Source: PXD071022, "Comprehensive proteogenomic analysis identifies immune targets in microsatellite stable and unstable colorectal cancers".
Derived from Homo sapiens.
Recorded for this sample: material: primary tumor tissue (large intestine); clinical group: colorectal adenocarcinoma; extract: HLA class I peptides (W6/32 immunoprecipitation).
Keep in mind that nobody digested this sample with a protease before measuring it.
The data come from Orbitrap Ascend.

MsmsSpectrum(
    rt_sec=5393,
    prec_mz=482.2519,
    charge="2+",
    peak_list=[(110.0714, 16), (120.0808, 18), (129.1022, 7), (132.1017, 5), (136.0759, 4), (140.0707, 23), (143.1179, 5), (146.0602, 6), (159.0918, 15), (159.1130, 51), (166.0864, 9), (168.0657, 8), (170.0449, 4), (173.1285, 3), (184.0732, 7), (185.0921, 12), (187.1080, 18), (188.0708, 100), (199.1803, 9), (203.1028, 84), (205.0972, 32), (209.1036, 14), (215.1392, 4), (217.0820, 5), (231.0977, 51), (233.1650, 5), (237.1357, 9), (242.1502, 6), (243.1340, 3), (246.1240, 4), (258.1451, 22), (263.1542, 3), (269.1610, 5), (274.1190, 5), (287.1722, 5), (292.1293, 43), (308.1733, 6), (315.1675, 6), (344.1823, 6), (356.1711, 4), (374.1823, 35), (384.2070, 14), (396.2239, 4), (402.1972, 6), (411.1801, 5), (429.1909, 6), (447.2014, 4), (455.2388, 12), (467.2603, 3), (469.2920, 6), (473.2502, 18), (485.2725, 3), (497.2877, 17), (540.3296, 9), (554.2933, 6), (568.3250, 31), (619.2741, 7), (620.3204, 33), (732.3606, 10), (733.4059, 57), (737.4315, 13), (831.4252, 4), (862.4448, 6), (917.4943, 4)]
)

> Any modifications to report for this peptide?
No, there is none to report.

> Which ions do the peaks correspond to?
166.0864 y1, 374.1823 y3, 473.2502 y4, 620.3204 y5, 733.4059 y6, 862.4448 y7, 231.0977 b2, 344.1823 b3, 356.1711 y3-H2O, 455.2388 y4-H2O, 203.1028 a2, 308.1733 VHA internal, 497.2877 LFVH internal, 110.0714 immonium H, 120.0808 immonium F

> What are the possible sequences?
TELFVHAF 0.99